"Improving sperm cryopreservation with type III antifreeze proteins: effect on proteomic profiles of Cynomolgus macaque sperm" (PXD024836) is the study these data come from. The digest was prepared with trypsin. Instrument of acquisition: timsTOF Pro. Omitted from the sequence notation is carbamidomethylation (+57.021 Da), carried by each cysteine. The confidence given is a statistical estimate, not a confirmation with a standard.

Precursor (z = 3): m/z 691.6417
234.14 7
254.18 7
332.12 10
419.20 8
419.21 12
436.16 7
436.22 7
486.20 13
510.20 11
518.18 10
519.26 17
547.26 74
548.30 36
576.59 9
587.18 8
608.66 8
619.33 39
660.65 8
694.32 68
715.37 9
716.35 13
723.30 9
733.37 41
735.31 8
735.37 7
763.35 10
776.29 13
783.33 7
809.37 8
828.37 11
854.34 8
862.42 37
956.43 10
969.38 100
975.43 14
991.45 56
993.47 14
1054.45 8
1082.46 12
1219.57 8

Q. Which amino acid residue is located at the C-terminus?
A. Lysine, i.e. K.

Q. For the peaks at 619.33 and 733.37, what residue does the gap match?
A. The distance between the peaks is 114.04, which fits the residue mass of asparagine (N), 114.04.

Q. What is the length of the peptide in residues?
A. 18 residues in total.

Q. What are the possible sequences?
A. {"[-17.0265]-QHVAQFCDIEENATNVSK": "confident, 99%"}

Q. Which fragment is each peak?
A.
969.38 b8
547.26 b5
694.32 b6
991.45 y9
733.37 y7
619.33 y6
862.42 y8
548.30 y5
519.26 a5
716.35 y7-NH3
1082.46 b9
518.18 internal-CDIE
715.37 y7-H2O
854.34 b7
1219.57 y11
419.20 b4
436.16 internal-QFC
436.22 internal-HVAQ
234.14 y2